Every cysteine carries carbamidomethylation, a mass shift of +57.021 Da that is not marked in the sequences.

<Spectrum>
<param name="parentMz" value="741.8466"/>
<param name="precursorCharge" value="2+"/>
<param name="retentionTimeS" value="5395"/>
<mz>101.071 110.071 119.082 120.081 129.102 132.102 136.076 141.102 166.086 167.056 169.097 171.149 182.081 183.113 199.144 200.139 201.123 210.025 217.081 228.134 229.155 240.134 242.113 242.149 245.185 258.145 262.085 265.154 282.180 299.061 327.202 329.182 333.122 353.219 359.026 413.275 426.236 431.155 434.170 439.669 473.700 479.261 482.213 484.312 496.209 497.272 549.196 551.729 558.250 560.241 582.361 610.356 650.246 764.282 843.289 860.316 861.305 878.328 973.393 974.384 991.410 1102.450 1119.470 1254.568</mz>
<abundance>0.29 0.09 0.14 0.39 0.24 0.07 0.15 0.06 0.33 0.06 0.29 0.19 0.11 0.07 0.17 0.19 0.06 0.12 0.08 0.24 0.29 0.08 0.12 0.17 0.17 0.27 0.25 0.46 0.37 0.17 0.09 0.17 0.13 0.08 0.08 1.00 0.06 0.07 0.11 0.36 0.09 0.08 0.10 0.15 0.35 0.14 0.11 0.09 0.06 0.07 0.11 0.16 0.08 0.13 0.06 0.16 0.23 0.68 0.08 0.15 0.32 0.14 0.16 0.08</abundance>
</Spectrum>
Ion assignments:
y1 +F: 166.09
y2 +V: 265.15
b2 +TC: 262.09
b3 +A: 333.12
b4 +T: 434.17
b5 +D: 549.20
b6 +T: 650.25
b7 +N: 764.28
b8 +N: 878.33
b9 +I: 991.41
b10 +Q: 1119.47
b8-H2O: 860.32
b8-NH3: 861.31
b9-NH3: 974.38
b10-NH3: 1102.45
internal QVV: 327.20
immonium Q: 101.07
immonium F: 120.08
Possible sequences:
* TCATDTNNIQVVF (99%)
Molecular formula: C62H99N17O23S
Calculated monoisotopic mass: 1481.6820 Da
Error: -2.3 ppm
Matched intensity: 36%
Bond coverage: 11 of 12
Order not shown by the fragments: T1-C2

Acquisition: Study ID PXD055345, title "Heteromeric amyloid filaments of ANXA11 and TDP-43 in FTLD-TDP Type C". Organism: Homo sapiens. Sarkosyl-insoluble filaments, HFIP disassembly, urea, reduction/alkylation, chymotrypsin digestion, STAGE-tip fractionation (5-60% MeCN), nanoLC C18, Q Exactive Plus, DDA top15. Proteins were digested with chymotrypsin. Mass spectrometer Q Exactive Plus, fragmentation HCD.